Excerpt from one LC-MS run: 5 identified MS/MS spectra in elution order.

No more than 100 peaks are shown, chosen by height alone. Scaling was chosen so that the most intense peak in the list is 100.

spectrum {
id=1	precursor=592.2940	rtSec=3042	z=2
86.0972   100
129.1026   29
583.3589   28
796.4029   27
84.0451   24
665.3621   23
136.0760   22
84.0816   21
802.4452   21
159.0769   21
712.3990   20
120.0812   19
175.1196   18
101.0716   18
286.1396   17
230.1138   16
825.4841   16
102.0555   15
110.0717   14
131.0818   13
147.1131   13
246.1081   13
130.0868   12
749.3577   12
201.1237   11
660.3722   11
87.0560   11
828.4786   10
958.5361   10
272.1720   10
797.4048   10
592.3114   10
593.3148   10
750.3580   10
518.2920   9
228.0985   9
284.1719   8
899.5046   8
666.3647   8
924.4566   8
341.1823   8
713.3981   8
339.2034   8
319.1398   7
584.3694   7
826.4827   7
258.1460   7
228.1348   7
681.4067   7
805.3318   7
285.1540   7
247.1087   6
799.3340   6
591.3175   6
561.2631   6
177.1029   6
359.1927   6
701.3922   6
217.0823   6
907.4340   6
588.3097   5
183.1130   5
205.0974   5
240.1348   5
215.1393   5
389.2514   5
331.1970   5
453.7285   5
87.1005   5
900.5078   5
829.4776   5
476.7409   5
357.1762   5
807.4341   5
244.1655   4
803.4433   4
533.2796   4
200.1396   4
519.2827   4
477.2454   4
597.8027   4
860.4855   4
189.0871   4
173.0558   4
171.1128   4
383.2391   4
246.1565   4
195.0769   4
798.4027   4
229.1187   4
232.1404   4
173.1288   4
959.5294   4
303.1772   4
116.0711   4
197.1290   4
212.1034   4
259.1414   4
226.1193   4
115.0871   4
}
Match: SATQMFELTR, secure, 99%
Fragment ions:
84.0451 → E-H2O immonium
86.0972 → L/I immonium
87.1005 → L/I immonium isotope
101.0716 → Q immonium
102.0555 → E immonium
120.0812 → F immonium
131.0818 → a(2)
159.0769 → b(2)
175.1196 → y(1)
259.1414 → y(2)-NH3
389.2514 → y(3)
453.7285 → y(7)-H2O++
518.2920 → y(4)
665.3621 → y(5)
666.3647 → y(5) isotope
796.4029 → y(6)
797.4048 → y(6) isotope
798.4027 → y(6) 2nd isotope
907.4340 → y(7)-NH3
924.4566 → y(7)
Likely co-fragmented peptide: DGLAFNAIVHK (2+), giving y(1) 147.1131, b(2) 173.0558, y(2) 284.1719, b(3) 286.1396, b(4) 357.1762, y(3) 383.2391, y(6) 681.4067, y(7) 828.4786

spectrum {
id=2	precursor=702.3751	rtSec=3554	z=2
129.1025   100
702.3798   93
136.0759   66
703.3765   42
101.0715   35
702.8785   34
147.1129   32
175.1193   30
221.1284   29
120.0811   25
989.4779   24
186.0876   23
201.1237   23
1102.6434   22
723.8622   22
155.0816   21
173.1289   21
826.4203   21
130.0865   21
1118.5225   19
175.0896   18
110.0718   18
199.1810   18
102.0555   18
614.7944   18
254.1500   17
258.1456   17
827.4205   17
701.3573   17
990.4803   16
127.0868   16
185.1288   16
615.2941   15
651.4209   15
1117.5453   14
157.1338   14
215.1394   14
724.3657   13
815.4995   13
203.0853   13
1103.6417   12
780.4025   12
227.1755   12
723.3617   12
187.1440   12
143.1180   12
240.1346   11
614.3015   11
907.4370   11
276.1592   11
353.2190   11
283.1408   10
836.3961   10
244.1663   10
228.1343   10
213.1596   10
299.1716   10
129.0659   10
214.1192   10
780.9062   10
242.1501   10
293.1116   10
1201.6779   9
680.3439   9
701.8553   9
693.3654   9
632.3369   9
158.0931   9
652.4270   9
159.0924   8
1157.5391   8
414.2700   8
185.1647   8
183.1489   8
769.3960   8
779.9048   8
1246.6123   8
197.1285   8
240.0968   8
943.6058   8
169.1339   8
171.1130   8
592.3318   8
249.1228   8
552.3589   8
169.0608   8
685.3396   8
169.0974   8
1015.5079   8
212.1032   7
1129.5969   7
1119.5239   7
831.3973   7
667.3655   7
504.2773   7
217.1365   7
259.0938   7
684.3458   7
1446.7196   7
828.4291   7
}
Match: AMEEKLEALLEK, probable, 90%
Fragment ions:
102.0555 → E immonium
129.1025 → y(1)-H2O
130.0865 → y(1)-NH3
147.1129 → y(1)
175.0896 → a(2)
203.0853 → b(2)
258.1456 → y(2)-H2O
276.1592 → y(2)
592.3318 → y(10)-H2O++
684.3458 → b(6)-H2O
693.3654 → precursor-H2O++
702.3798 → precursor++
702.8785 → precursor++ isotope
703.3765 → precursor++ 2nd isotope
815.4995 → y(7)
831.3973 → b(7)
1015.5079 → b(9)
1201.6779 → y(10)

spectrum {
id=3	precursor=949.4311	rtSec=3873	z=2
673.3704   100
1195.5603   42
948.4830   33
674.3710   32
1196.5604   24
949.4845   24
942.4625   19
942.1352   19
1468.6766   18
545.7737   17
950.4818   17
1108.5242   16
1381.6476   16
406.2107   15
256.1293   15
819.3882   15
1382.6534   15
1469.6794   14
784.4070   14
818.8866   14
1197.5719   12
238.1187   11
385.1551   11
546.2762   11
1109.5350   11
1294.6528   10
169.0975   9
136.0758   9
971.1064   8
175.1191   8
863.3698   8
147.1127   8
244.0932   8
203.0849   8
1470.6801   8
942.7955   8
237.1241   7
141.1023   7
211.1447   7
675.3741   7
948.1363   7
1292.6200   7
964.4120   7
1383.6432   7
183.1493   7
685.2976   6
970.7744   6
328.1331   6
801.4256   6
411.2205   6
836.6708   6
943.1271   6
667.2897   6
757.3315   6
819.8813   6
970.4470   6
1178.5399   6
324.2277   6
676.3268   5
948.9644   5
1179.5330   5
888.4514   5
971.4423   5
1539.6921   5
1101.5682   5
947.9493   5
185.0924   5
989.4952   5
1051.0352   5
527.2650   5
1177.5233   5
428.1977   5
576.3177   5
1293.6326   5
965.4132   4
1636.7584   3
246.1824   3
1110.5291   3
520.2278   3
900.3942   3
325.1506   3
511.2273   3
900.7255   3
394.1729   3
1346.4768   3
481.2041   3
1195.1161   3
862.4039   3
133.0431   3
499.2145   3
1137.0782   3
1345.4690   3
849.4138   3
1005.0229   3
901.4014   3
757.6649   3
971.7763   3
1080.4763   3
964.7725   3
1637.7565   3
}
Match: SSSPASWSC(cam)FQPGLC(cam)VK, secure, 99%
Fragment ions:
133.0431 → C(cam) immonium
141.1023 → int. PA-CO
147.1127 → y(1)
169.0975 → int. PA
185.0924 → int. SP
238.1187 → int. SPA-H2O
244.0932 → b(3)-H2O
246.1824 → y(2)
256.1293 → int. SPA
406.2107 → y(3)
428.1977 → int. PGLC(cam)
499.2145 → b(6)-H2O
527.2650 → int. PGLC(cam)V
576.3177 → y(5)
673.3704 → y(6)
674.3710 → y(6) isotope
675.3741 → y(6) 2nd isotope
685.2976 → b(7)-H2O
784.4070 → y(7)-NH3
801.4256 → y(7)
818.8866 → y(14)++
819.3882 → y(14)++ isotope
862.4039 → y(15)++
1108.5242 → y(9)
1109.5350 → y(9) isotope
1110.5291 → y(9) 2nd isotope
1178.5399 → y(10)-NH3
1179.5330 → y(10)-NH3 isotope
1195.5603 → y(10)
1196.5604 → y(10) isotope
1197.5719 → y(10) 2nd isotope
1381.6476 → y(11)
1382.6534 → y(11) isotope
1468.6766 → y(12)
1469.6794 → y(12) isotope
1470.6801 → y(12) 2nd isotope
1539.6921 → y(13)
1636.7584 → y(14)
1637.7565 → y(14) isotope

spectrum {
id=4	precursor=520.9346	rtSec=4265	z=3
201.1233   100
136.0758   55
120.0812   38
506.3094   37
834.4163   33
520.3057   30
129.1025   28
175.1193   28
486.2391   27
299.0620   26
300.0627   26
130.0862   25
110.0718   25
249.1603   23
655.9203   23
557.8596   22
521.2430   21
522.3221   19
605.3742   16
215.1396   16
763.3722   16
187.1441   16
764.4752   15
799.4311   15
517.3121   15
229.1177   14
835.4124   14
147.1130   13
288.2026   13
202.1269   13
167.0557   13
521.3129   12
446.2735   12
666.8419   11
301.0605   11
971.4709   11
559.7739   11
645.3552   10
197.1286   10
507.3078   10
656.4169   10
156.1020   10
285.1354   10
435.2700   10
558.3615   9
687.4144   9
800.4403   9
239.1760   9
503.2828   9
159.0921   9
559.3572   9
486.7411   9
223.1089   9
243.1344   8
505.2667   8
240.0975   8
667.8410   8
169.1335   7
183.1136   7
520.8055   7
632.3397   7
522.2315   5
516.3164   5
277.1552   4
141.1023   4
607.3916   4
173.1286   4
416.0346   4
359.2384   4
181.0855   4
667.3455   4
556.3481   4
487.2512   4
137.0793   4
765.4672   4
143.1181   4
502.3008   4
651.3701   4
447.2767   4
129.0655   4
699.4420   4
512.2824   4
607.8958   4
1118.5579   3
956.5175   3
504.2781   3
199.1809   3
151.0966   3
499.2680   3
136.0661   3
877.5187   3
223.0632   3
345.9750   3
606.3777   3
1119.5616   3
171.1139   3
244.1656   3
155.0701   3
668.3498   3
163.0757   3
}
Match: DITLFHAMDTLQR, probable, 95%
Fragment ions:
110.0718 → H immonium
120.0812 → F immonium
175.1193 → y(1)
201.1233 → a(2)
202.1269 → a(2) isotope
229.1177 → b(2)
486.2391 → y(8)++
486.7411 → y(8)++ isotope
499.2680 → int. TLFH
517.3121 → y(4)
559.7739 → y(9)++
632.3397 → y(5)
666.8419 → y(11)++
667.3455 → y(11)++ isotope
763.3722 → y(6)
834.4163 → y(7)
835.4124 → y(7) isotope
971.4709 → y(8)
1118.5579 → y(9)
1119.5616 → y(9) isotope

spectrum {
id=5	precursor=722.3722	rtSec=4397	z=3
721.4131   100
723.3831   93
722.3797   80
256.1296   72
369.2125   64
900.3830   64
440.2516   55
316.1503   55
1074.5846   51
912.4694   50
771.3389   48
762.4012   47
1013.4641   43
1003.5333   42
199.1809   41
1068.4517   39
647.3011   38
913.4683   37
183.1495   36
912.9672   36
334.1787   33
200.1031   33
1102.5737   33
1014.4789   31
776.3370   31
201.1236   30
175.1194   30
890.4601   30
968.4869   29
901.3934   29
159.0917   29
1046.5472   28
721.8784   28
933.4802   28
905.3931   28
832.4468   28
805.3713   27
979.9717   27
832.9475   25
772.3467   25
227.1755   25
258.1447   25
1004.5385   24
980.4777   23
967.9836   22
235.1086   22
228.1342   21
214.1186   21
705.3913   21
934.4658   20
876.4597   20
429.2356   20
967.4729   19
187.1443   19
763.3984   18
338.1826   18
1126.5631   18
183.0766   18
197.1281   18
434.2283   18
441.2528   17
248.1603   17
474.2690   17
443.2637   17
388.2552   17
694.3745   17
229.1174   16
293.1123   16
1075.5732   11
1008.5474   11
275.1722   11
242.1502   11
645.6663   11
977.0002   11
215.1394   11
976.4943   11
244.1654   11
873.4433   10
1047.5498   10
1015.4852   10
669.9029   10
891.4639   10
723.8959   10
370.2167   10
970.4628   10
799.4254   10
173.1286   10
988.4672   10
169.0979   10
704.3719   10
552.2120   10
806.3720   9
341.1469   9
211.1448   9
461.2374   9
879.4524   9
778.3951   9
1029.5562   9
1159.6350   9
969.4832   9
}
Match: AAAQC(cam)YIDLIIKESDNNVK, probable, 90%
Fragment ions:
214.1186 → b(3)
474.2690 → y(4)
694.3745 → y(12)++
805.3713 → y(7)
806.3720 → y(7) isotope
832.4468 → y(14)++
832.9475 → y(14)++ isotope
912.4694 → y(15)++
912.9672 → y(15)++ isotope
913.4683 → y(15)++ 2nd isotope
976.4943 → y(16)++
977.0002 → y(16)++ isotope
988.4672 → b(9)-H2O
1046.5472 → y(9)
1047.5498 → y(9) isotope
1159.6350 → y(10)

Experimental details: Species listed for the study: Homo sapiens and Mus musculus. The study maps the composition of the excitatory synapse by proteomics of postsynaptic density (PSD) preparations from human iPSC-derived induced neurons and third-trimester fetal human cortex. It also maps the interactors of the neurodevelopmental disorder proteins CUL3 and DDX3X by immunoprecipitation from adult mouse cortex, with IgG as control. Recorded for this sample: strain: hiPSC-derived induced neurons; material: induced neurons; time: 3 weeks; extract: postsynaptic density fraction. Digestion protease: trypsin. Acquisition: HCD on Q Exactive.